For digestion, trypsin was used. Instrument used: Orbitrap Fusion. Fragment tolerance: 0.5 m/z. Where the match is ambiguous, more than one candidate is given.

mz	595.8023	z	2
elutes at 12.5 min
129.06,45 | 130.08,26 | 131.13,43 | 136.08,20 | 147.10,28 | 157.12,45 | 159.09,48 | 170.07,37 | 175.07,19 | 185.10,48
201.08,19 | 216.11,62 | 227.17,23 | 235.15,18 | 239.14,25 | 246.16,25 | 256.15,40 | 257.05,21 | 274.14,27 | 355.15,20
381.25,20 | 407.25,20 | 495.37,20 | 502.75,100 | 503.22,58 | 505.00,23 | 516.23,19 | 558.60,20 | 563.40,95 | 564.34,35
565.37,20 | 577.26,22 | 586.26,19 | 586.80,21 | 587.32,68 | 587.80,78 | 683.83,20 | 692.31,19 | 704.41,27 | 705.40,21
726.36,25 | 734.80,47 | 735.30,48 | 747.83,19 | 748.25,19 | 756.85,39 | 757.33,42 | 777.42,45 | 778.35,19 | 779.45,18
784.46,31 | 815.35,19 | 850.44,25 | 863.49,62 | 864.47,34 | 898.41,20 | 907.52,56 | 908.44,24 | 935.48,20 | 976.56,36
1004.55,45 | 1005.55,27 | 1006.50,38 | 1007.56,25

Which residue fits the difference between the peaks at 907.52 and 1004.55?
With a residue mass of 97.05, proline (P) matches the gap of 97.03.

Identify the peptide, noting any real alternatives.
WPGATDPYKR
Match confidence: 99%

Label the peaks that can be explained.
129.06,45 [unassigned] | 130.08,26 [unassigned] | 131.13,43 [unassigned] | 136.08,20 [imm(Y)] | 147.10,28 [unassigned] | 157.12,45 [y1-H2O+] | 159.09,48 [unassigned] | 170.07,37 [unassigned] | 175.07,19 [y1+] | 185.10,48 [unassigned]
201.08,19 [unassigned] | 216.11,62 [unassigned] | 227.17,23 [unassigned] | 235.15,18 [unassigned] | 239.14,25 [unassigned] | 246.16,25 [unassigned] | 256.15,40 [a2+] | 257.05,21 [unassigned] | 274.14,27 [unassigned] | 355.15,20 [unassigned]
381.25,20 [unassigned] | 407.25,20 [unassigned] | 495.37,20 [b5-H2O+] | 502.75,100 [y9++] | 503.22,58 [unassigned] | 505.00,23 [unassigned] | 516.23,19 [unassigned] | 558.60,20 [unassigned] | 563.40,95 [y4+] | 564.34,35 [y4+ isotope]
565.37,20 [unassigned] | 577.26,22 [unassigned] | 586.26,19 [unassigned] | 586.80,21 [precursor-H2O++] | 587.32,68 [unassigned] | 587.80,78 [unassigned] | 683.83,20 [unassigned] | 692.31,19 [unassigned] | 704.41,27 [unassigned] | 705.40,21 [unassigned]
726.36,25 [unassigned] | 734.80,47 [unassigned] | 735.30,48 [unassigned] | 747.83,19 [unassigned] | 748.25,19 [unassigned] | 756.85,39 [unassigned] | 757.33,42 [unassigned] | 777.42,45 [unassigned] | 778.35,19 [unassigned] | 779.45,18 [unassigned]
784.46,31 [unassigned] | 815.35,19 [unassigned] | 850.44,25 [y7+] | 863.49,62 [unassigned] | 864.47,34 [unassigned] | 898.41,20 [unassigned] | 907.52,56 [y8+] | 908.44,24 [y8+ isotope] | 935.48,20 [unassigned] | 976.56,36 [unassigned]
1004.55,45 [y9+] | 1005.55,27 [y9+ isotope] | 1006.50,38 [unassigned] | 1007.56,25 [unassigned]

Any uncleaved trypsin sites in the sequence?
1 missed, following K9.